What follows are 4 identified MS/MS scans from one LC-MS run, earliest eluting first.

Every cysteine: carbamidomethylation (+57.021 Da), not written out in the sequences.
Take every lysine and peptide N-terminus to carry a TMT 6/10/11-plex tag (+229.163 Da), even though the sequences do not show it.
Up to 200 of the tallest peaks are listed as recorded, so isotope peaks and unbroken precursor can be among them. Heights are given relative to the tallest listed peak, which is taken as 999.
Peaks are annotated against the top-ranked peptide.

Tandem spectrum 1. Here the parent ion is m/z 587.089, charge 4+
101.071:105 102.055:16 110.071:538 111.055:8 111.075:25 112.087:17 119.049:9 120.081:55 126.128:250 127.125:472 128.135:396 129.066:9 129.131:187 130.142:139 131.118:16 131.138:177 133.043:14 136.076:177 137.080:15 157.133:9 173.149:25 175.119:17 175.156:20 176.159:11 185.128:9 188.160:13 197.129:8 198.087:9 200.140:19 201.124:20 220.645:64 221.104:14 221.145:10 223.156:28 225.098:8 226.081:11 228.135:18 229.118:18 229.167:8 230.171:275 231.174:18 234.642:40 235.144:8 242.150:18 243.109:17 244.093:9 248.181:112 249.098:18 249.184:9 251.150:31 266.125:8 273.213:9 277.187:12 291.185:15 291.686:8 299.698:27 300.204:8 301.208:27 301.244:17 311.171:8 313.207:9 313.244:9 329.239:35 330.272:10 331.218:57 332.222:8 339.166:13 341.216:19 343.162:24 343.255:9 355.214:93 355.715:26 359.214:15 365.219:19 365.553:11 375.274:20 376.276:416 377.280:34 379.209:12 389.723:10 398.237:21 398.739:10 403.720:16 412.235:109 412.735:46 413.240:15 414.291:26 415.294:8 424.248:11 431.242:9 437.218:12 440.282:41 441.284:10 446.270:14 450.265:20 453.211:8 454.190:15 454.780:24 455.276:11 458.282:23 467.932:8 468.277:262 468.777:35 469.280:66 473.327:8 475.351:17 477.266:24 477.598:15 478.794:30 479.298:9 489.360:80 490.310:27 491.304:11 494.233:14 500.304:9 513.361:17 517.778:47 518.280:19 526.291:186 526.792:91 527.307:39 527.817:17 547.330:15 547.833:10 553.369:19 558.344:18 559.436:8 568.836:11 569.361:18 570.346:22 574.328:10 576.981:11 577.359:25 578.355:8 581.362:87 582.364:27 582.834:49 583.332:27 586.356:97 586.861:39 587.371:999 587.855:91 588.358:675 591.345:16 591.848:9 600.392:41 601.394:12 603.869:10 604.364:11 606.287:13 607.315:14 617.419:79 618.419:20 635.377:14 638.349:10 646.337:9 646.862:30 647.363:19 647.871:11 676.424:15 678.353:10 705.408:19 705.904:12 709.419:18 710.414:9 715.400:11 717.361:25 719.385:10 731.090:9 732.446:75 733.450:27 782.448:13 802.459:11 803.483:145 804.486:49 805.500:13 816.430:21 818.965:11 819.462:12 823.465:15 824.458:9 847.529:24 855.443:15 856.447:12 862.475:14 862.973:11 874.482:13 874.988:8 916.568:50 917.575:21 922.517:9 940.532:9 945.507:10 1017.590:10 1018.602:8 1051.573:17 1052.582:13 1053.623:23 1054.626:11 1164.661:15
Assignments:
376.276 → y1
489.360 → y2
617.419 → y3
732.446 → y4
803.483 → y5
916.568 → y6
1053.623 → y7
591.345 → y8²⁺
705.408 → y10²⁺
818.965 → y12²⁺
331.218 → b1
468.277 → b2
234.642 → b2²⁺
581.362 → b3
291.185 → b3²⁺
709.419 → b4
355.214 → b4²⁺
823.465 → b5
412.235 → b5²⁺
1051.573 → b7
526.291 → b7²⁺
1164.661 → b8
582.834 → b8²⁺
646.862 → b9²⁺
477.266 → b10³⁺
576.981 → b13³⁺
600.392 → y3-NH3
874.482 → y13-NH3²⁺
450.265 → b2-H2O
403.720 → b5-NH3²⁺
517.778 → b7-NH3²⁺
638.349 → b9-NH3²⁺
440.282 → a2
553.369 → a3
782.448 → precursor³⁺
157.133 → internal LA-CO
185.128 → internal LA
200.140 → internal NI-CO
201.124 → internal ID-CO
223.156 → internal HI-CO
228.135 → internal NI
229.118 → internal ID
242.150 → internal IQ
243.109 → internal QN
244.093 → internal DQ
251.150 → internal HI
266.125 → internal QH
343.162 → internal NID
379.209 → internal HIQ
437.218 → internal HLAD
469.280 → internal IQNI
494.233 → internal DIQH
101.071 → imm Q
110.071 → imm H
230.171 → intact tag
126.128 → tag reporter
127.125 → tag reporter
128.135 → tag reporter
129.131 → tag reporter
130.142 → tag reporter
131.138 → tag reporter
111.075 → imm H M+1
231.174 → intact tag M+1
235.144 → b2²⁺ M+1
291.686 → b3²⁺ M+1
332.222 → b1 M+1
355.715 → b4²⁺ M+1
377.280 → y1 M+1
412.735 → b5²⁺ M+1
413.240 → b5²⁺ M+2
441.284 → a2 M+1
477.598 → b10³⁺ M+1
518.280 → b7-NH3²⁺ M+1
526.792 → b7²⁺ M+1
582.364 → b3 M+1
583.332 → b8²⁺ M+1
591.848 → y8²⁺ M+1
601.394 → y3-NH3 M+1
618.419 → y3 M+1
647.363 → b9²⁺ M+1
705.904 → y10²⁺ M+1
733.450 → y4 M+1
804.486 → y5 M+1
819.462 → y12²⁺ M+1
874.988 → y13-NH3²⁺ M+1
917.575 → y6 M+1
1052.582 → b7 M+1
1054.626 → y7 M+1
Proposed peptides:
1. THIQNIDIQHLADQLK [firm, 99%]
PTMs: only the fixed ones
Calculated mass: 2344.3269 Da

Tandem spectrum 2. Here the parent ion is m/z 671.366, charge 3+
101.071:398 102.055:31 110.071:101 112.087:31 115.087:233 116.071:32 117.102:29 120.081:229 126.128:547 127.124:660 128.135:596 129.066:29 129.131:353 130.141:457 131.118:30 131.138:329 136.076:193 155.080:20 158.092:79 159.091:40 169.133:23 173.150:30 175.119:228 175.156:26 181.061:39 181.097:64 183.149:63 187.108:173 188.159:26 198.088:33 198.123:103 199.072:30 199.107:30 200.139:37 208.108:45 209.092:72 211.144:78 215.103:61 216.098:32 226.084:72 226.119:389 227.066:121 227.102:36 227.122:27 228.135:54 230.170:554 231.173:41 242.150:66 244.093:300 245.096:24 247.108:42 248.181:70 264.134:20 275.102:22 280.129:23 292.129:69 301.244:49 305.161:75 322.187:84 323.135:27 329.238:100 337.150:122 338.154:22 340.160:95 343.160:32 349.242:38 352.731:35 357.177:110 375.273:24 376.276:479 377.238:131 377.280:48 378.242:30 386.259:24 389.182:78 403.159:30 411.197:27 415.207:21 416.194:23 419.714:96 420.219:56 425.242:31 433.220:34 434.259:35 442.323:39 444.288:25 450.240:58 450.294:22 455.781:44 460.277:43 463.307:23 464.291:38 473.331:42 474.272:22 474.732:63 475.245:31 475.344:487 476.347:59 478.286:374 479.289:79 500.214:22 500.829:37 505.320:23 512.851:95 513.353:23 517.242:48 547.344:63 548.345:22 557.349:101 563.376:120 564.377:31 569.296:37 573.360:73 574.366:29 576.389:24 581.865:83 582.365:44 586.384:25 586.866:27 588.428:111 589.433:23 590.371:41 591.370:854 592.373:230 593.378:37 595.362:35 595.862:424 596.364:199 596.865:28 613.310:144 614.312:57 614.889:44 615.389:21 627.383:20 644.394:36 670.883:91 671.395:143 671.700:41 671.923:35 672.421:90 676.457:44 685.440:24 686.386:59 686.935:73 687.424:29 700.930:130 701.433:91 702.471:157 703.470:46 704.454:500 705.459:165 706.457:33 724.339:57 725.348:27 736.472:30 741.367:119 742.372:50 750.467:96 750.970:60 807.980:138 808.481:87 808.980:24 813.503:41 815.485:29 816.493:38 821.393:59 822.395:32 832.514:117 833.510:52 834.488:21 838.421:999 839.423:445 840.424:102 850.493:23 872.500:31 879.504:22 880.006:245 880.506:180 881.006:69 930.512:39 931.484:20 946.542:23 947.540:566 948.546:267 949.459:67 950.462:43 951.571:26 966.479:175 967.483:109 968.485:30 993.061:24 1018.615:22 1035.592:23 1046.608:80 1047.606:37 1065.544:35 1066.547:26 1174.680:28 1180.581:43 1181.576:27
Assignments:
175.119 → y1
322.187 → y2
613.310 → y4
741.367 → y5
838.421 → y6
419.714 → y6²⁺
966.479 → y7
1065.544 → y8
1180.581 → y9
377.238 → b1
478.286 → b2
591.370 → b3
704.454 → b4
832.514 → b5
947.540 → b6
1046.608 → b7
158.092 → y1-NH3
305.161 → y2-NH3
433.220 → y3-NH3
724.339 → y5-NH3
821.393 → y6-NH3
411.197 → y6-NH3²⁺
949.459 → y7-NH3
460.277 → b2-H2O
573.360 → b3-H2O
815.485 → b5-NH3
930.512 → b6-NH3
349.242 → a1
450.294 → a2
563.376 → a3
676.457 → a4
1018.615 → a7
187.108 → internal DV-CO
198.123 → internal QP-CO
200.139 → internal VQ-CO
215.103 → internal DV
216.098 → internal QD-CO
226.119 → internal QP
228.135 → internal VQ
242.150 → internal IQ
244.093 → internal QD
264.134 → internal QY-CO
292.129 → internal QY
343.160 → internal QDV
357.177 → internal IQD
389.182 → internal PQY
517.242 → internal QPQY
101.071 → imm Q
112.087 → imm R-NH3
120.081 → imm F
136.076 → imm Y
230.170 → intact tag
126.128 → tag reporter
127.124 → tag reporter
128.135 → tag reporter
129.131 → tag reporter
130.141 → tag reporter
131.138 → tag reporter
227.122 → internal QP M+1
231.173 → intact tag M+1
245.096 → internal QD M+1
378.242 → b1 M+1
420.219 → y6²⁺ M+1
479.289 → b2 M+1
564.377 → a3 M+1
574.366 → b3-H2O M+1
592.373 → b3 M+1
593.378 → b3 M+2
614.312 → y4 M+1
705.459 → b4 M+1
706.457 → b4 M+2
725.348 → y5-NH3 M+1
742.372 → y5 M+1
822.395 → y6-NH3 M+1
833.510 → b5 M+1
839.423 → y6 M+1
840.424 → y6 M+2
948.546 → b6 M+1
950.462 → y7-NH3 M+1
967.483 → y7 M+1
968.485 → y7 M+2
1047.606 → b7 M+1
1066.547 → y8 M+1
1181.576 → y9 M+1
Proposed peptides:
1. FTIIQDVQPQYQFR [firm, 99%]
PTMs: only the fixed ones
Calculated mass: 2011.0730 Da

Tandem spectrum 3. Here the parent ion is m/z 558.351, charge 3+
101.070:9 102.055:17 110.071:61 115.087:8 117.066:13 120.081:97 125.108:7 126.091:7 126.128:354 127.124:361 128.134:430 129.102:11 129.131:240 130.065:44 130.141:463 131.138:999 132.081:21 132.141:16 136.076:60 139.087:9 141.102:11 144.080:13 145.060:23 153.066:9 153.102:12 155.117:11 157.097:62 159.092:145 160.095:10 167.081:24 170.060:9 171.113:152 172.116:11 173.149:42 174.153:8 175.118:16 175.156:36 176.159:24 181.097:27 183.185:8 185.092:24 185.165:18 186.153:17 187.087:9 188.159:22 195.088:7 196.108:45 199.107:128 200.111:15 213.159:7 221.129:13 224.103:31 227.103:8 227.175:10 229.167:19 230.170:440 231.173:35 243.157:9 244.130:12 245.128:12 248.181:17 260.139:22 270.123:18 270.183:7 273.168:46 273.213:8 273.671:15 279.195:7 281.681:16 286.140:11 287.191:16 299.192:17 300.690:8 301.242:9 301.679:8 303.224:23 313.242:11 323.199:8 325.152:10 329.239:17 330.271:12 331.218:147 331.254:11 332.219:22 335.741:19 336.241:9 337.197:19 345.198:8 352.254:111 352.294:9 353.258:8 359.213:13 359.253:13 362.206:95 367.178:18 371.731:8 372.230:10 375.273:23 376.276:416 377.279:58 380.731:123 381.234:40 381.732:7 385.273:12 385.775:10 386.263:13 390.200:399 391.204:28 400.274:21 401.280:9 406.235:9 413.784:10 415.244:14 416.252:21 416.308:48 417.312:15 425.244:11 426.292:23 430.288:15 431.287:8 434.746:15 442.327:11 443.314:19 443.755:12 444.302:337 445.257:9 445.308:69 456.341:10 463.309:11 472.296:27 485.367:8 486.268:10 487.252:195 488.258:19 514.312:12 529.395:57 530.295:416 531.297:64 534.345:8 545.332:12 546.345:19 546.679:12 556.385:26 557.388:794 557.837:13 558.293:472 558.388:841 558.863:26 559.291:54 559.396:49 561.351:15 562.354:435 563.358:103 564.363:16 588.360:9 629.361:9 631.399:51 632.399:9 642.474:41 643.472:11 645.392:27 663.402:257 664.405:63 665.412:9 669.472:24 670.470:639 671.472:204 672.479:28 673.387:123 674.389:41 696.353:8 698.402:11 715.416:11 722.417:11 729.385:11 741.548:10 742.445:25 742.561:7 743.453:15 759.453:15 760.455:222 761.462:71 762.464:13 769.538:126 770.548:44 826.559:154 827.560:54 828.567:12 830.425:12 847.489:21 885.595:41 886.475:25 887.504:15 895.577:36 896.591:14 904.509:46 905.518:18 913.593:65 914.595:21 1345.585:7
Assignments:
376.276 → y1
562.354 → y2
281.681 → y2²⁺
663.402 → y3
760.455 → y4
380.731 → y4²⁺
847.489 → y5
904.509 → y6
331.218 → b1
444.302 → b2
670.470 → b4
769.538 → b5
826.559 → b6
913.593 → b7
359.253 → y1-NH3
545.332 → y2-NH3
273.168 → y2-NH3²⁺
645.392 → y3-H2O
323.199 → y3-H2O²⁺
742.445 → y4-H2O
415.244 → y5-H2O²⁺
443.755 → y6-H2O²⁺
426.292 → b2-H2O
895.577 → b7-H2O
303.224 → a1
416.308 → a2
529.395 → a3
642.474 → a4
741.548 → a5
885.595 → a7
117.066 → internal GS-CO
129.102 → internal VG-CO
145.060 → internal GS
157.097 → internal VG
167.081 → internal SP-H2O
171.113 → internal PT-CO
181.097 → internal PT-H2O
185.092 → internal SP
185.165 → internal LV-CO
199.107 → internal PT
213.159 → internal LV
227.175 → internal LL
244.130 → internal VGS
270.183 → internal LVG
286.140 → internal SPT
159.092 → imm W
230.170 → intact tag
126.128 → tag reporter
127.124 → tag reporter
128.134 → tag reporter
129.131 → tag reporter
130.141 → tag reporter
131.138 → tag reporter
132.141 → tag reporter M+1
160.095 → imm W M+1
172.116 → internal PT-CO M+1
200.111 → internal PT M+1
231.173 → intact tag M+1
273.671 → y2-NH3²⁺ M+1
332.219 → b1 M+1
377.279 → y1 M+1
381.234 → y4²⁺ M+1
381.732 → y4²⁺ M+2
417.312 → a2 M+1
445.308 → b2 M+1
563.358 → y2 M+1
564.363 → y2 M+2
643.472 → a4 M+1
664.405 → y3 M+1
665.412 → y3 M+2
671.472 → b4 M+1
672.479 → b4 M+2
743.453 → y4-H2O M+1
761.462 → y4 M+1
762.464 → y4 M+2
770.548 → b5 M+1
827.560 → b6 M+1
828.567 → b6 M+2
905.518 → y6 M+1
914.595 → b7 M+1
Proposed peptides:
1. TLLLVGSPTWK [firm, 99%]
PTMs: only the fixed ones
Calculated mass: 1672.0329 Da

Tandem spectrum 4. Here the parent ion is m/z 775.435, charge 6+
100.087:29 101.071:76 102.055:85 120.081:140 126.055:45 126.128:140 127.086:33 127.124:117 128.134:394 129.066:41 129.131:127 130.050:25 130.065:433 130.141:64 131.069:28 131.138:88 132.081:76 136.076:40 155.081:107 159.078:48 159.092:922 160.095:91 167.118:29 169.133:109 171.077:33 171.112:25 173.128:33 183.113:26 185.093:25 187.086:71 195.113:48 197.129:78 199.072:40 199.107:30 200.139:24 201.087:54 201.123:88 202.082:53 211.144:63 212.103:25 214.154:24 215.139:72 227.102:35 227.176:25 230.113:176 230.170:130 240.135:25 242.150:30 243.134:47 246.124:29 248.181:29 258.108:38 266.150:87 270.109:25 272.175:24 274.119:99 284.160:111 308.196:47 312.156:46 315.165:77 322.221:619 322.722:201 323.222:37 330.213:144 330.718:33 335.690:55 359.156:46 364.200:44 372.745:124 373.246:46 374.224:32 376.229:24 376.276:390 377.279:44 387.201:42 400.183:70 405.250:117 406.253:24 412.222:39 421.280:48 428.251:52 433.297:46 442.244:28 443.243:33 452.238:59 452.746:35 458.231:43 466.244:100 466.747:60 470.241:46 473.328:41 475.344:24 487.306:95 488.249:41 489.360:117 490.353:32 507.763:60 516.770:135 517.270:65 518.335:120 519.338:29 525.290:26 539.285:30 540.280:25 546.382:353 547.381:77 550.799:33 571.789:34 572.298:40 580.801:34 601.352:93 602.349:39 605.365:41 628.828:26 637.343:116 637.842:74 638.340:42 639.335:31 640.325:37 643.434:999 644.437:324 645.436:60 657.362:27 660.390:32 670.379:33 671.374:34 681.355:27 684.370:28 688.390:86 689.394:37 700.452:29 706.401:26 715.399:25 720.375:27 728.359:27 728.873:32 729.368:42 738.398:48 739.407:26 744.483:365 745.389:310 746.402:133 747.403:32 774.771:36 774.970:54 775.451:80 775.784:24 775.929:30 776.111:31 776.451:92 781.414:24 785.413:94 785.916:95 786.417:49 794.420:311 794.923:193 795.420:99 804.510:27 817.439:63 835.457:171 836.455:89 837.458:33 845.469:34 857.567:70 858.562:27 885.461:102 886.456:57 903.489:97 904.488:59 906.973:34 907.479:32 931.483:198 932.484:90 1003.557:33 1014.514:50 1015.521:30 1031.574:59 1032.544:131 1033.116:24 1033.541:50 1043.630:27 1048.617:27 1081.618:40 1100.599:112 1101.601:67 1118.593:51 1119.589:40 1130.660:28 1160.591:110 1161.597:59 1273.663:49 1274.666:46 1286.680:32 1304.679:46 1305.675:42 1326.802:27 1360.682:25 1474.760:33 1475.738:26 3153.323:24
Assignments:
376.276 → y1
489.360 → y2
546.382 → y3
643.434 → y4
322.221 → y4²⁺
744.483 → y5
372.745 → y5²⁺
857.567 → y6
1326.802 → y10
374.224 → b2
487.306 → b3
601.352 → b4
688.390 → b5
931.483 → b7
1160.591 → b9
1474.760 → b12
670.379 → b5-H2O
1014.514 → b8-H2O
660.390 → a5
903.489 → a7
127.086 → internal PG-CO
129.066 → internal GA
155.081 → internal PG
159.078 → internal TG
167.118 → internal PP-CO
169.133 → internal PV-CO
171.112 → internal GL
173.128 → internal LS-CO
183.113 → internal LS-H2O
195.113 → internal PP
197.129 → internal PV
199.107 → internal TP
201.087 → internal AE
201.123 → internal LS
202.082 → internal NS
211.144 → internal LP
212.103 → internal TQ-H2O
214.154 → internal QL-CO
215.139 → internal IT
227.102 → internal EP
227.176 → internal LL
230.113 → internal TQ
242.150 → internal QL
243.134 → internal LE
246.124 → internal SW-CO
258.108 → internal GAE
266.150 → internal PVS-H2O
274.119 → internal SW
284.160 → internal PVS
308.196 → internal LPP
315.165 → internal LNS
359.156 → internal TGAE
387.201 → internal SWI
405.250 → internal LPPP
421.280 → internal PPLL
428.251 → internal LSNL
470.241 → internal PVSW
488.249 → internal SWIT
518.335 → internal PPPLL
605.365 → internal PPPLLS
684.370 → internal PVSWIT
101.071 → imm Q
102.055 → imm E
159.092 → imm W
230.170 → intact tag
126.128 → tag reporter
127.124 → tag reporter
128.134 → tag reporter
129.131 → tag reporter
130.141 → tag reporter
131.138 → tag reporter
160.095 → imm W M+1
322.722 → y4²⁺ M+1
323.222 → y4²⁺ M+2
373.246 → y5²⁺ M+1
377.279 → y1 M+1
406.253 → internal LPPP M+1
519.338 → internal PPPLL M+1
547.381 → y3 M+1
644.437 → y4 M+1
645.436 → y4 M+2
689.394 → b5 M+1
904.488 → a7 M+1
932.484 → b7 M+1
1015.521 → b8-H2O M+1
1161.597 → b9 M+1
Proposed peptides:
1. SGLNSGWTQLSNLLEVTGAESLPPPLLSTEPVSWITPGLK [good, 90%]
PTMs: only the fixed ones
Calculated mass: 4646.5253 Da

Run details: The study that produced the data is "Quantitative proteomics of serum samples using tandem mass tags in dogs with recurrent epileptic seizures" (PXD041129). Species sampled: Canis lupus. Sample conditions: material: serum. The proteins underwent trypsin digestion. The experiment used Q Exactive as its mass spectrometer.